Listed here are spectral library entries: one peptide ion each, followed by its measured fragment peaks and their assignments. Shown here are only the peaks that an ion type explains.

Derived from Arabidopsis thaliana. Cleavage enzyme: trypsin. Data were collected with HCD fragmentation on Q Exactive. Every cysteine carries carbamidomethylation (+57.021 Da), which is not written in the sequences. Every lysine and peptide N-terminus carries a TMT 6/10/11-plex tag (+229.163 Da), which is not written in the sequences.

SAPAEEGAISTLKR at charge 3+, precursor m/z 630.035
175.119 32 y1
230.170 100 intact tag
317.202 46 b1
388.238 53 b2
537.845 29 y8++
556.330 30 b4
602.372 28 y9++
624.029 25 p-H2O+++
624.368 40 p-NH3+++
685.368 44 b5
750.931 97 y12++
786.455 35 y13++
814.405 21 b6
816.517 32 y5-NH3
833.532 24 y5
857.491 33 b13++
871.436 27 b7
942.454 41 b8
1074.672 22 y8
Est. probability: 99%